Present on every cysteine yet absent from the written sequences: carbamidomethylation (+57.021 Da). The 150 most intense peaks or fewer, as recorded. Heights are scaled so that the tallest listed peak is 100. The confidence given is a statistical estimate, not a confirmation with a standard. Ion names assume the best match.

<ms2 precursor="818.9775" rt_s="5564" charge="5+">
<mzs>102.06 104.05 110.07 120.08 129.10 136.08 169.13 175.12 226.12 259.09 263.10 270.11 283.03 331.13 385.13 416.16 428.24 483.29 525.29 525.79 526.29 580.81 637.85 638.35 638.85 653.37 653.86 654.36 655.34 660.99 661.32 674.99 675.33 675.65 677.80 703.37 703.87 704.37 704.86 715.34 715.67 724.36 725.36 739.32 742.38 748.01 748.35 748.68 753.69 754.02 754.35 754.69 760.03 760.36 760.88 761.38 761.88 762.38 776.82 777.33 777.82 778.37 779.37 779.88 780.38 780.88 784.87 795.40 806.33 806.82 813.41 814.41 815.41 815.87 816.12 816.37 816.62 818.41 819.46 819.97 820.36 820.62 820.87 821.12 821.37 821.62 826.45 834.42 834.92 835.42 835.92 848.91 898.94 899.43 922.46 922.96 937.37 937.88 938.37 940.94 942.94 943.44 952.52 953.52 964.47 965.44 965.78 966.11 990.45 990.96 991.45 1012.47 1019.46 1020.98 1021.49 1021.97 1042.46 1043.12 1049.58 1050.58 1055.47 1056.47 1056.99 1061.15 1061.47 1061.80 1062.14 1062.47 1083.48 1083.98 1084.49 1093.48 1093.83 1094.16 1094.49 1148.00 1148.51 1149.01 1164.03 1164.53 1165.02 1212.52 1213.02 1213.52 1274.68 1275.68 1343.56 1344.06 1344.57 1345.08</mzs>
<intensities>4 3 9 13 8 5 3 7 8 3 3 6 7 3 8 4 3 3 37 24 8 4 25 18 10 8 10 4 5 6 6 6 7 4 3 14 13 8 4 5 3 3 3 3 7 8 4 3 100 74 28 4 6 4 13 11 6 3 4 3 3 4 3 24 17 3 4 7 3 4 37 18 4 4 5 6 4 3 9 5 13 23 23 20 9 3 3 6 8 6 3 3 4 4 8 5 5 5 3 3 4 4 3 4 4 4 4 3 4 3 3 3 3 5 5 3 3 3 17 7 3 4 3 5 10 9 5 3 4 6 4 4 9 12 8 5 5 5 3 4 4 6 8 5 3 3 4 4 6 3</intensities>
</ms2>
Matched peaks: imm. E (102.06), imm. M (104.05), imm. H (110.07), imm. F (120.08), y1 (175.12), int APG (226.12), int PGD (270.11), b4 (331.13), int PGDD (385.13), y7^2 (428.24), y9^2 (525.29), y9^2 M+1 (525.79), y9^2 M+2 (526.29), y10-17^2 (580.81), y11^2 (637.85), y11^2 M+1 (638.35), y11^2 M+2 (638.85), b7 (655.34), y12^2 (703.37), y12^2 M+1 (703.87), y12^2 M+2 (704.37), b8-18 (724.36), b8 (742.38), y13^2 (760.88), y13^2 M+1 (761.38), y13^2 M+2 (761.88), y13^2 M+3 (762.38), b9-18 (795.40), b9 (813.41), b9 M+1 (814.41), b9 M+2 (815.41), y14^2 (834.42), y14^2 M+1 (834.92), y14^2 M+2 (835.42), y14^2 M+3 (835.92), y15^2 (898.94), y8 (952.52), y8 M+1 (953.52), y25^3 (965.44), y25^3 M+1 (965.78), y25^3 M+2 (966.11), b20^2 (990.45), b20^2 M+1 (990.96), b20^2 M+2 (991.45), y17-17^2 (1019.46), y9 (1049.58), y9 M+1 (1050.58), y28^3 (1061.15), b22^2 (1083.48), b22^2 M+1 (1083.98), b22^2 M+2 (1084.49), y29^3 (1093.48), b23^2 (1148.00), b23^2 M+1 (1148.51), b23^2 M+2 (1149.01), y20^2 (1164.03), y20^2 M+1 (1164.53), y20^2 M+2 (1165.02), b24^2 (1212.52), b24^2 M+1 (1213.02), b24^2 M+2 (1213.52), y11 (1274.68), y11 M+1 (1275.68), b26^2 (1343.56), b26^2 M+1 (1344.06), b26^2 M+2 (1344.57)
Best hit: GSGEKPVSAPGDDTESLHSQGEEEFDMPQPPHGHVLHR
Confidence: almost certain
Modifications: none; Matched intensity: 43%; Protein match: TP53-binding protein 1 (TP53BP1, Q12888); Protein positions: 1201-1238; Organism: Homo sapiens

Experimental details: The sample was taken from Homo sapiens. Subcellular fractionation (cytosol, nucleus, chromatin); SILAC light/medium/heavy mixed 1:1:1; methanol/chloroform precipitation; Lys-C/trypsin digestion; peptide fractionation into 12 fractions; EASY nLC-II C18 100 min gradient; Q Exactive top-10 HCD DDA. The sample: material: cultured cells; method: SILAC triplex (light, medium, heavy), Q Exactive HCD DDA; mixed cell types: embryonic stem cells, embryonic stem cell-derived MSC, bone marrow-derived MSC; extract: chromatin-bound protein fraction; fraction: 3. Cleavage enzyme: trypsin. The data were collected using HCD fragmentation.